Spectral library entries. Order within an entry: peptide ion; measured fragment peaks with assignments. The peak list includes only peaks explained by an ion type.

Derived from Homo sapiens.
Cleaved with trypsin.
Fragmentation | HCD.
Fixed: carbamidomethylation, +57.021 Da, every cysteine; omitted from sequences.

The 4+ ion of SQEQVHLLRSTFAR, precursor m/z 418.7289
120.081	14	Imm-F
175.119	8	y1
216.098	14	b2
367.550	27	y9+++
393.224	7	y3
425.749	31	y7++
482.291	78	y8++
486.275	6	y12+++
542.308	12	y9-NH3++
550.821	100	y9++
581.310	9	y5
600.355	49	y10++
655.872	8	y11-NH3++
833.467	7	y7-NH3
946.542	8	y8-NH3
Match confidence: high

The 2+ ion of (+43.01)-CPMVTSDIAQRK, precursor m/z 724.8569
129.102	20	y1-H2O
130.087	9	y1-NH3
133.043	26	Imm-C(cam)
147.113	17	y1
176.049	16	a1
204.044	26	b1
301.096	9	b2
328.170	16	PMV internal
432.140	7	b3
502.315	8	y4
509.286	9	y9++
615.398	21	y5
623.334	100	y11++
716.337	14	parent-NH3++
730.420	9	y6
817.452	24	y7
918.501	65	y8
1017.570	40	y9
1148.604	13	y10
1245.659	33	y11
Match confidence: high